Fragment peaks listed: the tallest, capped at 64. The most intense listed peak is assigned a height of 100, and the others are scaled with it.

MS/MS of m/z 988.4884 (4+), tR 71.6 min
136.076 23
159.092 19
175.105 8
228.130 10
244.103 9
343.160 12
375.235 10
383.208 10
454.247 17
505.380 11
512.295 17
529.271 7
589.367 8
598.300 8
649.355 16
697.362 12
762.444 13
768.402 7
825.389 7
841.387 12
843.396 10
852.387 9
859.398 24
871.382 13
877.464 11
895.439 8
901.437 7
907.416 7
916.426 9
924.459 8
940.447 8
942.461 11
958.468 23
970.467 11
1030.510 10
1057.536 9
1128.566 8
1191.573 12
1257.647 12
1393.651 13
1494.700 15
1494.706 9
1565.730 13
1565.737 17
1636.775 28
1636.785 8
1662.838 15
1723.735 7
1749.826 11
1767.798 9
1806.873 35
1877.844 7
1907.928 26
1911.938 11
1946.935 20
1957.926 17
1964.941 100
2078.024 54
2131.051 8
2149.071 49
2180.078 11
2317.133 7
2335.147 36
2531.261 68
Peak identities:
375.235 → y3 +SIR
512.295 → y4 +H
649.355 → y5 +H
762.444 → y6 +I
877.464 → y7 +D
1191.573 → y10 +DAQ
1393.651 → y12 +SD
1494.700 → y13 +T
1565.730 → y14 +A
1636.775 → y15 +A
1806.873 → y17 +GL
1907.928 → y18 +T
1964.941 → y19 +G
2078.024 → y20 +I
2149.071 → y21 +A
2335.147 → y22 +W
2531.261 → y24 +PV
228.130 → b2 +VQ
343.160 → b3 +D
859.398 → b7
958.468 → b8 +V
1057.536 → b9 +V
1128.566 → b10 +A
895.439 → y17-NH3 2+
1946.935 → y19-H2O
1030.510 → y20-H2O 2+
2131.051 → y21-H2O
2317.133 → y22-H2O
841.387 → b7-H2O
940.447 → b8-H2O
383.208 → int. PVW
454.247 → int. PVWA
136.076 → immonium Y
159.092 → immonium W
Peptide call: VQDW(+15.99)TNVVVAYEPVWAIGTGLAATSDDAQDIHHSIR - more likely than not, 70%
Measured neutral mass: 3949.924 Da

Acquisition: Proteins were cut into peptides with trypsin.